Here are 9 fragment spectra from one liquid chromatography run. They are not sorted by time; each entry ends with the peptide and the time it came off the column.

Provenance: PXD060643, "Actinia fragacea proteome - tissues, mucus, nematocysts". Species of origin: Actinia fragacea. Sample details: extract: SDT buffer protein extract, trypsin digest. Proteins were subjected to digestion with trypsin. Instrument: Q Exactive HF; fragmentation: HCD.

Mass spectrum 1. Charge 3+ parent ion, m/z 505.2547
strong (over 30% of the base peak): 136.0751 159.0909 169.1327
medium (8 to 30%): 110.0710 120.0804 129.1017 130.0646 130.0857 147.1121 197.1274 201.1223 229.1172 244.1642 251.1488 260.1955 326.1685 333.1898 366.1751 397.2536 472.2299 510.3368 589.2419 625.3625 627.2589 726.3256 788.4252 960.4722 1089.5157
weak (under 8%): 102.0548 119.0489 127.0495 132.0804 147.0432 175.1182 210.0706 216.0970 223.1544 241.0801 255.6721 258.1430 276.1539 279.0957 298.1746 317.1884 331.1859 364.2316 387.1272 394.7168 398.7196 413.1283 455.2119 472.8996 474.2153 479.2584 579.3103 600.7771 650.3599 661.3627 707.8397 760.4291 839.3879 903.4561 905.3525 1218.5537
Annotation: imm(E) = 102.05 | imm(H) = 110.07 | y1-H2O = 129.10 | y1-NH3 = 130.09 | imm(Y) = 136.08 | y1 = 147.11 | a2 = 169.13 | b2 = 197.13 | int. VE-CO = 201.12 | int. IH-CO = 223.15 | int. VE = 229.12 | int. IH = 251.15 | y4^2 = 255.67 | y2 = 260.20 | int. DY = 279.10 | int. PVE = 326.17 | int. IHI = 364.23 | int. DIH = 366.18 | y6^2 = 394.72 | y3 = 397.25 | int. PVEE = 455.21 | y8-NH3^2 = 472.23 | int. DIHI = 479.26 | y4 = 510.34 | y10-H2O^2 = 600.78 | y5 = 625.36 | int. PVEEGD = 627.26 | y12^2 = 707.84 | b7 = 726.33 | y6 = 788.43 | y7 = 903.46 | y8 = 960.47 | y9 = 1089.52 | y10 = 1218.55
ID: VPVEEGDYDIHIK
Estimated confidence: very high
Retention time: 35.7 min

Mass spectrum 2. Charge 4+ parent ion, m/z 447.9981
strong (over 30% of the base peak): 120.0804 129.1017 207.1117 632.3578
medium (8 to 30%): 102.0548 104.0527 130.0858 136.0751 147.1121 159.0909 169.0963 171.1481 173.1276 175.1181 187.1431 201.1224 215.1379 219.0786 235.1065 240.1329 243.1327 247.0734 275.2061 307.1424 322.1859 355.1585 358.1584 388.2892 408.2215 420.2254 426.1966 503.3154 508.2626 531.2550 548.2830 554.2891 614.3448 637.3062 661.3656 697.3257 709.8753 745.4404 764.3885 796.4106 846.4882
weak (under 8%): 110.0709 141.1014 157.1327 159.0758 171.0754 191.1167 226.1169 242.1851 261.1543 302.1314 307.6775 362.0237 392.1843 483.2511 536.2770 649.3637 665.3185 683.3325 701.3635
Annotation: imm(E) = 102.05 | imm(F) = 120.08 | y1-H2O = 129.10 | y1-NH3 = 130.09 | y1 = 147.11 | a2 = 215.14 | int. PAG = 226.12 | b2 = 243.13 | b5-H2O^2 = 261.15 | y2 = 275.21 | y5-H2O^2 = 307.68 | int. PAGE = 355.16 | int. LED = 358.16 | y3 = 388.29 | int. PAGEA = 426.20 | y4 = 503.32 | y5-H2O = 614.34 | y5 = 632.36 | y13-NH3^2 = 701.36 | y13^2 = 709.88 | y6 = 745.44 | b8 = 796.41 | y7 = 846.49
ID: IEKPAGEAFTLEDIKK
Estimated confidence: very high
Retention time: 34.6 min

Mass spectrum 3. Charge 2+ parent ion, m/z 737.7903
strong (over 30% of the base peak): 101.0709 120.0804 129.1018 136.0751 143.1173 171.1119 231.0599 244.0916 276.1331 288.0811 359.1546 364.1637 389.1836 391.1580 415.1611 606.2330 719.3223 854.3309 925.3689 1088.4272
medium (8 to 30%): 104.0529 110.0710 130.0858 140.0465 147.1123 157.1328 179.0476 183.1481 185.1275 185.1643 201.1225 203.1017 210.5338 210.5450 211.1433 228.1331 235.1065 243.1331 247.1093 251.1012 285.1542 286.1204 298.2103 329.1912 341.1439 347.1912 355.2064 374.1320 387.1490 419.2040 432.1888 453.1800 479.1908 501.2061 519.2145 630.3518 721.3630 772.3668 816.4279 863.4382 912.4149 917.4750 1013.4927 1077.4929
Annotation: y1-H2O = 129.10 | y1-NH3 = 130.09 | imm(Y) = 136.08 | y1 = 147.11 | b2 = 231.06 | b3 = 288.08 | a4 = 359.15 | y3 = 364.16 | b4 = 387.15 | y4 = 479.19 | y7 = 854.33 | y8 = 925.37 | y9 = 1088.43
ID: N[Deamidated]DGVYADPYDGC[Carbamidomethyl]K
Estimated confidence: very high
Retention time: 37.8 min

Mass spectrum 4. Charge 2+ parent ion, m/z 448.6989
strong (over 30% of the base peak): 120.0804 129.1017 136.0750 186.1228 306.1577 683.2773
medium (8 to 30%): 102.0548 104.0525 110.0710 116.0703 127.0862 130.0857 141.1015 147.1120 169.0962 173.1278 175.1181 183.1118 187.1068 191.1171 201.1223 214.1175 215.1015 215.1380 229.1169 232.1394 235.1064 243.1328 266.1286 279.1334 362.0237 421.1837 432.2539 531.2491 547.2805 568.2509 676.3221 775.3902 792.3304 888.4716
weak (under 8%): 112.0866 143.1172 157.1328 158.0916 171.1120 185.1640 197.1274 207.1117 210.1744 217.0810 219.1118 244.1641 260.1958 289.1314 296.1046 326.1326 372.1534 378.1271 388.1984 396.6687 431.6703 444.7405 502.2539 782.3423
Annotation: imm(M) = 104.05 | imm(R-NH3) = 112.09 | imm(F) = 120.08 | y1-NH3 = 158.09 | y1 = 175.12 | a2 = 186.12 | b2 = 214.12 | y2-NH3 = 289.13 | y2 = 306.16 | int. DFD = 378.13 | y3 = 421.18 | y4 = 568.25 | y5 = 683.28 | y6 = 782.34
ID: NVDFDMR
Estimated confidence: very high
Retention time: 30.7 min

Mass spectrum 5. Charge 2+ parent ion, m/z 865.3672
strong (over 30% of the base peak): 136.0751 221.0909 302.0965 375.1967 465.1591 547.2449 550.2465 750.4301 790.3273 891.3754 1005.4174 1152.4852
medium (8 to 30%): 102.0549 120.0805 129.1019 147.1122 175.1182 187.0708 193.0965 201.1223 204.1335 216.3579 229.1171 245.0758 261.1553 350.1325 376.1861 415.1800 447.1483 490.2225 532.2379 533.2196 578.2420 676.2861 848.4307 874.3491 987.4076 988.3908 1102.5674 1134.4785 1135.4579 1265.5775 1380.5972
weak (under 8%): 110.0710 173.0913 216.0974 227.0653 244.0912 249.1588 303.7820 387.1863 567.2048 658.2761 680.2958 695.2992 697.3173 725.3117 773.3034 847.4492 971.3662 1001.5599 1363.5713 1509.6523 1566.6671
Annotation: imm(E) = 102.05 | imm(F) = 120.08 | y1-H2O = 129.10 | imm(Y) = 136.08 | y1 = 147.11 | int. GE = 187.07 | a2 = 193.10 | int. DL-CO = 201.12 | y2 = 204.13 | int. NT = 216.10 | b2 = 221.09 | int. ED-H2O = 227.07 | int. DL = 229.12 | int. NE = 244.09 | int. ED = 245.08 | y3 = 261.16 | int. GED = 302.10 | b3 = 350.13 | y4 = 375.20 | int. DLF = 376.19 | int. GEDL = 415.18 | b4-H2O = 447.15 | b4 = 465.16 | y5 = 490.22 | y6 = 547.24 | a5 = 550.25 | b5 = 578.24 | y7-H2O = 658.28 | y7 = 676.29 | a6 = 697.32 | b6 = 725.31 | y8-NH3 = 773.30 | y8 = 790.33 | y9-NH3 = 874.35 | y9 = 891.38 | y10-H2O = 987.41 | y10-NH3 = 988.39 | y10 = 1005.42 | y11-H2O = 1134.48 | y11-NH3 = 1135.46 | y11 = 1152.49 | y12 = 1265.58 | y13-NH3 = 1363.57 | y13 = 1380.60 | y15 = 1566.67
ID: YGEDLFNTNEGDNGGK
Estimated confidence: very high
Retention time: 40.4 min

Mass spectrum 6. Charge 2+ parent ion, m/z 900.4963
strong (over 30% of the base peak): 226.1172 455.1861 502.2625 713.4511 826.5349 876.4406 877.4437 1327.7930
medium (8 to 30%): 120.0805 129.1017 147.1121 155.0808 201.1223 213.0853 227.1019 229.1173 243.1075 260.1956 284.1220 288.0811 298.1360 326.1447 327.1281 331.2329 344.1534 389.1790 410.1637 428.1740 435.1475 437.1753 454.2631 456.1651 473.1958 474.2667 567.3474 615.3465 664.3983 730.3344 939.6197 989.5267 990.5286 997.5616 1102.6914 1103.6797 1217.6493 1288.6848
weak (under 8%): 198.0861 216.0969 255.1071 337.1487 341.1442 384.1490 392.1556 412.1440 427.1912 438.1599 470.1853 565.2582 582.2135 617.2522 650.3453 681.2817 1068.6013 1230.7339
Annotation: y1-H2O = 129.10 | y1 = 147.11 | int. NT-H2O = 198.09 | int. NT = 216.10 | int. PQ = 226.12 | int. EP = 227.10 | b3 = 243.11 | y2 = 260.20 | b4-H2O = 326.14 | b4-NH3 = 327.13 | y3 = 331.23 | b4 = 344.15 | int. PQY = 389.18 | int. PTAIA = 454.26 | b5-H2O = 455.19 | b5-NH3 = 456.17 | b5 = 473.20 | int. PQYI = 502.26 | int. PTAIAI = 567.35 | int. PQYII = 615.35 | y12^2 = 664.40 | b7-NH3 = 681.28 | y7 = 713.45 | y8 = 826.53 | y9 = 939.62 | y10 = 1102.69 | y11 = 1230.73 | y12 = 1327.79
ID: AGNTEPQYIIPTAIAIK
Estimated confidence: very high
Retention time: 60.5 min

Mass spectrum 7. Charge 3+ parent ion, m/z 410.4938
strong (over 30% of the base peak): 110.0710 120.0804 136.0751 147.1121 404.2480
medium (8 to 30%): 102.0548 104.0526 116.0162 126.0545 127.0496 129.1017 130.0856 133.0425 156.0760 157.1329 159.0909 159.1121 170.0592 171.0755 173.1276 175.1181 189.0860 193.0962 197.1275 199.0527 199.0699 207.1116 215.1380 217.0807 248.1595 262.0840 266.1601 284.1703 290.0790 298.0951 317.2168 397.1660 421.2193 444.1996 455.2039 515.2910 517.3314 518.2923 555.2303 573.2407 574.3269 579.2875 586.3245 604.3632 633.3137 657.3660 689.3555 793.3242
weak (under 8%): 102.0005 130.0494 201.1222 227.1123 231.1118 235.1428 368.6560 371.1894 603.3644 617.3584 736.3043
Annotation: imm(E) = 102.05 | imm(H) = 110.07 | imm(F) = 120.08 | y1-H2O = 129.10 | y1-NH3 = 130.09 | a1 = 133.04 | imm(Y) = 136.08 | y1 = 147.11 | a2 = 262.08 | y2-H2O = 266.16 | y2 = 284.17 | b2 = 290.08 | y5^2 = 368.66 | y6^2 = 397.17 | y3 = 444.20 | y4-H2O = 555.23 | y4 = 573.24 | y5 = 736.30 | y6 = 793.32
ID: C[Carbamidomethyl]EFGYEC[Carbamidomethyl]HK
Estimated confidence: very high
Retention time: 15.5 min

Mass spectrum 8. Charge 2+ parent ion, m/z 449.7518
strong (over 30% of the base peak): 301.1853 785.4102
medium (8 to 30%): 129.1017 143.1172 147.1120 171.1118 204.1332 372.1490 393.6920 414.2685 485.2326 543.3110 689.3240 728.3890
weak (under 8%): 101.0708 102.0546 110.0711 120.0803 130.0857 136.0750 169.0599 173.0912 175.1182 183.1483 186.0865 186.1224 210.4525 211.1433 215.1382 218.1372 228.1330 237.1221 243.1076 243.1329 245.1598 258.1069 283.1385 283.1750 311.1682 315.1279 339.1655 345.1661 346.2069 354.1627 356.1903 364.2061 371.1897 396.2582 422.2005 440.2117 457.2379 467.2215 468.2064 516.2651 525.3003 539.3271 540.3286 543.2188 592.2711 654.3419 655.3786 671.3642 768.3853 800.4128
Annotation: imm(Q) = 101.07 | imm(E) = 102.05 | y1-H2O = 129.10 | y1-NH3 = 130.09 | a2 = 143.12 | y1 = 147.11 | b2 = 171.11 | int. LP-CO = 183.15 | int. GQ = 186.09 | y2-H2O = 186.12 | y2 = 204.13 | int. LP = 211.14 | int. EL-CO = 215.14 | b3 = 228.13 | int. GGQ = 243.11 | int. EL = 243.13 | int. QE = 258.11 | y3-H2O = 283.18 | y3 = 301.19 | int. GQE = 315.13 | b4-NH3 = 339.17 | b4 = 356.19 | int. QEL = 371.19 | int. GGQE = 372.15 | y4-H2O = 396.26 | y4 = 414.27 | a5 = 457.24 | b5-H2O = 467.22 | b5-NH3 = 468.21 | b5 = 485.23 | y5-H2O = 525.30 | y5 = 543.31 | y6-NH3 = 654.34 | y6 = 671.36 | y7 = 728.39 | y8-NH3 = 768.39 | y8 = 785.41
ID: LGGQELPGK
Estimated confidence: very high
Retention time: 18.0 min

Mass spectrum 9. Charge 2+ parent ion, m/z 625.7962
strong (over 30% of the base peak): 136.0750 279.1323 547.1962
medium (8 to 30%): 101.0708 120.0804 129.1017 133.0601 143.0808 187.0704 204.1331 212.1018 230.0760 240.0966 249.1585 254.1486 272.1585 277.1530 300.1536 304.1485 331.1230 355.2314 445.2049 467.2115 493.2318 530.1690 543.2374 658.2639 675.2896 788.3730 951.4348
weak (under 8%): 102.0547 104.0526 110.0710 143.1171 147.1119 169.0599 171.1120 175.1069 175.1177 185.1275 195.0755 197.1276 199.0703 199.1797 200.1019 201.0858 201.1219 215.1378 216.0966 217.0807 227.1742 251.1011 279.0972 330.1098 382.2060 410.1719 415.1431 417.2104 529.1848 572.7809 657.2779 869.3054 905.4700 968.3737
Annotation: a1 = 102.05 | y1 = 133.06 | imm(Y) = 136.08 | int. GI-CO = 143.12 | b2-H2O = 169.06 | int. GI = 171.11 | b2 = 187.07 | y2-H2O = 230.08 | int. IY-CO = 249.16 | a3 = 272.16 | int. IY = 277.15 | b3 = 300.15 | int. PDSD = 415.14 | b4-H2O = 445.20 | y8-H2O^2 = 467.21 | y5-H2O = 529.18 | y5-NH3 = 530.17 | y5 = 547.20 | y6-H2O = 657.28 | y6-NH3 = 658.26 | y6 = 675.29 | y7 = 788.37 | y8 = 951.43
ID: EGIYIKPDSDN
Estimated confidence: very high
Retention time: 28.3 min